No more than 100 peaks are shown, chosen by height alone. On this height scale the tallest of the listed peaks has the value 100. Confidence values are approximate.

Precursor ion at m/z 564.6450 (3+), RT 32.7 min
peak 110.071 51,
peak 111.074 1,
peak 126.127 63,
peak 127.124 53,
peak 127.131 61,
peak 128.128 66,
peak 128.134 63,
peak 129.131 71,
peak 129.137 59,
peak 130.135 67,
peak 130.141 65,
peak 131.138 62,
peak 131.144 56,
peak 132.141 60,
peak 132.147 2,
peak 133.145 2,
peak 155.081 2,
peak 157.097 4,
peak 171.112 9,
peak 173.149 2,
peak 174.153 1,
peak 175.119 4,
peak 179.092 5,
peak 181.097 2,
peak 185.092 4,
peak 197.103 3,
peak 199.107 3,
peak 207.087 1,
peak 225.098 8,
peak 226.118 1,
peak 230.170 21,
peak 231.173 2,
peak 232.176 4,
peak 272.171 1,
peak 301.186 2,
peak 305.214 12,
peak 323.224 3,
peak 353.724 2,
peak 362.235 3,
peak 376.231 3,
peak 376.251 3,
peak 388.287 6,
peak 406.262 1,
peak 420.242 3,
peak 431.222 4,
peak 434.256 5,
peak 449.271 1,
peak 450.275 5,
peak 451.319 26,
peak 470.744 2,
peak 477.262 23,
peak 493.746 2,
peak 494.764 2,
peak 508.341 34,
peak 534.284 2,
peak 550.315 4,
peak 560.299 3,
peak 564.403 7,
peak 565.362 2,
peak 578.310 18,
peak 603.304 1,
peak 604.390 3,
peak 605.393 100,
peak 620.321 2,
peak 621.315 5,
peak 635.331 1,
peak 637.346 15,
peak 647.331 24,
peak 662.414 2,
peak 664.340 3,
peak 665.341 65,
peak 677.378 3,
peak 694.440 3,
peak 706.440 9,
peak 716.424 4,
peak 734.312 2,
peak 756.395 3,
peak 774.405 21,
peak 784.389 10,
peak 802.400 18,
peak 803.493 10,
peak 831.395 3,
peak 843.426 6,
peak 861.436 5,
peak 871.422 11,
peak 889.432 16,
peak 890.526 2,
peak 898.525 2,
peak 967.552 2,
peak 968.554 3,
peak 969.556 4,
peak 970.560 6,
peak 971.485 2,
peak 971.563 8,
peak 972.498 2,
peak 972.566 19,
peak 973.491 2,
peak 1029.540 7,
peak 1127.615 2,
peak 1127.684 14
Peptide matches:
#1 (+304.21)-GDTSHSPTPGK(+304.21) (0.99)
Matched intensity: 86% | Backbone bonds with an ion: 10 of 10 | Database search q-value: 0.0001 | Precursor neutral mass: 1690.913 Da | Order not shown by the fragments: none
What each peak is: imm H (110.071) | imm H+i (111.074) | reporter ion (126.127) | reporter ion (127.124) | reporter ion (127.131) | reporter ion (128.128) | reporter ion (128.134) | reporter ion (129.131) | reporter ion (129.137) | reporter ion (130.135) | reporter ion (130.141) | reporter ion (131.138) | reporter ion (131.144) | reporter ion (132.141) | reporter ion (132.147) | reporter ion (133.145) | int PG (155.081) | int SP-28 (157.097) | int PT-28 (171.112) | int PT-18 (181.097) | int SP (185.092) | int SH-28 (197.103) | int PT (199.107) | int SH-18 (207.087) | int SH (225.098) | intact tag (305.214) | y4^2 (353.724) | b1 (362.235) | a2 (449.271) | y1 (451.319) | b2 (477.262) | b7^2 (493.746) | y2 (508.341) | a3 (550.315) | b3-18 (560.299) | b3 (578.310) | y3 (605.393) | a4 (637.346) | b4-18 (647.331) | b4 (665.341) | y4 (706.440) | a5 (774.405) | b5-18 (784.389) | b5 (802.400) | y5 (803.493) | a6 (861.436) | b6-18 (871.422) | b6 (889.432) | y6 (890.526)

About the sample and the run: The sample was sourced from Mus musculus. Recorded for this sample: material: chondrocytes; extract: total protein (unenriched); fraction: 12. Enzymatic digestion was performed using trypsin. Measured on Orbitrap Fusion Lumos.